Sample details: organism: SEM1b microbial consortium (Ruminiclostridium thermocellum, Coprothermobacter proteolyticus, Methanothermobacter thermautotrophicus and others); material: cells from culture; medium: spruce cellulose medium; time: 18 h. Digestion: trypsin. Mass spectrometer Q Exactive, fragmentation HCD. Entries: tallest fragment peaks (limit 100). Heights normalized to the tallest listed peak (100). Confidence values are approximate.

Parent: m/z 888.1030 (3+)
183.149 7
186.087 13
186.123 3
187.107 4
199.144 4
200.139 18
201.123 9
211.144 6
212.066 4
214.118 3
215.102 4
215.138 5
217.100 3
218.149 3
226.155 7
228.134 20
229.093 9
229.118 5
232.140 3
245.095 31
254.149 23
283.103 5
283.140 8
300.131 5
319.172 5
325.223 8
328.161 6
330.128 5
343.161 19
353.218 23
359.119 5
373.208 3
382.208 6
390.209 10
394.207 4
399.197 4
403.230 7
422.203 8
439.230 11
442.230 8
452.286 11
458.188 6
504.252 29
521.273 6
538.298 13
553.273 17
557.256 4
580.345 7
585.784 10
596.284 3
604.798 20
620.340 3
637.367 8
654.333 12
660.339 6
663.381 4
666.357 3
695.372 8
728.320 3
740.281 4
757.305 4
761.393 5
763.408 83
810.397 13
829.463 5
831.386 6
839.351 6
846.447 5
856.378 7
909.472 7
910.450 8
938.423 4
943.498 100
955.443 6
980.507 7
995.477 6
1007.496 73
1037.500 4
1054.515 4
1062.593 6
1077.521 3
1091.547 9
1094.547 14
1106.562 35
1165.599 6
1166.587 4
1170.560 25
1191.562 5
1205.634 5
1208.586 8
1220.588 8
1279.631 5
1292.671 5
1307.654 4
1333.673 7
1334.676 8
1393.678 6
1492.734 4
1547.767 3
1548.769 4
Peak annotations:
- 186.087: b2
- 232.140: y2
- 254.149: internal PGV
- 283.140: b3
- 300.131: internal ANN
- 319.172: y3
- 328.161: internal NNV
- 330.128: internal DDV
- 343.161: internal VQD
- 353.218: internal PGVV
- 359.119: internal QDD
- 382.208: y7²⁺
- 390.209: y4
- 399.197: internal VANN
- 422.203: b5-NH3
- 439.230: b5
- 442.230: internal VVQD
- 452.286: internal PGVVV
- 458.188: internal VQDD
- 504.252: y9²⁺
- 521.273: b6-NH3
- 538.298: b6
- 553.273: y5
- 580.345: internal PGVVVQ
- 585.784: y10²⁺
- 620.340: b7-NH3
- 637.367: b7
- 666.357: y6
- 763.408: y7
- 846.447: y8-CH4SO
- 910.450: y8
- 943.498: y9-CH4SO
- 995.477: b10
- 1007.496: y9
- 1077.521: b11-NH3
- 1094.547: b11
- 1106.562: y10-CH4SO
- 1170.560: y10
- 1205.634: y11-CH4SO
- 1279.631: b13
- 1393.678: b14
- 1492.734: b15
Candidate: NAPGVVVQDDVANNVYPM[Oxidation]PIYASGR
Conf.: almost certain, 98%
Lower-ranked matches: none found
Modifications: oxidation on M18
Molecular formula: C116H180N32O38S
Calculated monoisotopic mass: 2661.2857 Da
Measured neutral mass: 2661.287 Da
Order taken from the database: N1-A2, G4-V5, Q8-D10, A12-N13, G24-R25